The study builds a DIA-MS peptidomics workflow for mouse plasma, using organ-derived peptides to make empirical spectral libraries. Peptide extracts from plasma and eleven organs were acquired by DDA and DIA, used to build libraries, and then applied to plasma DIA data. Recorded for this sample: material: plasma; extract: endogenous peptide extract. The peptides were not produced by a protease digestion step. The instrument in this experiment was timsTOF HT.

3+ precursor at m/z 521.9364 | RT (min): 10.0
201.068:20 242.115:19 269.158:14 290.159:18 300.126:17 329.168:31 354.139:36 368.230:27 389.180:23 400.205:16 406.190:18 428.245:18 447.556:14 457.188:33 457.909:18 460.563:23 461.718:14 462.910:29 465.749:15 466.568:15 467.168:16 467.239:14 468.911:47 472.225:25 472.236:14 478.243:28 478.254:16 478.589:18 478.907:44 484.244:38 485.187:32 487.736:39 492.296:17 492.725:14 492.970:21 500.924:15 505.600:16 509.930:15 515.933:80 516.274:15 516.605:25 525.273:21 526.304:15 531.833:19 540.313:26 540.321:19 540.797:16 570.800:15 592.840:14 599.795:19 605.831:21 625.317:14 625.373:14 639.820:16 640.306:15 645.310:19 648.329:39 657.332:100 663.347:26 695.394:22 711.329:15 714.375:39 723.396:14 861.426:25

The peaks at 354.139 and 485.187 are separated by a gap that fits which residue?
The residue mass of methionine (M) is 131.040, which matches the gap of 131.048.

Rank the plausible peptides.
1. HTDMPKTQKEVHL, probability 0.99

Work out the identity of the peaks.
269.158 (y2) | 354.139 (b3) | 368.230 (y3) | 406.190 (b7++) | 457.188 (a4) | 467.168 (b4-H2O) | 472.225 (internal-DMPK) | 485.187 (b4) | 515.933 (p-H2O+++) | 525.273 (b9-H2O++) | 540.313 (y9++) | 605.831 (y10++) | 625.373 (y5) | 639.820 (b11-NH3++) | 648.329 (b11++) | 663.347 (y11++)

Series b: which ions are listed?
b3, b4, b7 and b11.

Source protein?
Insulin-like growth factor 1 (Igf1, P05017), residues 126 to 138.

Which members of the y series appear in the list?
y2, y3, y5, y9, y10 and y11.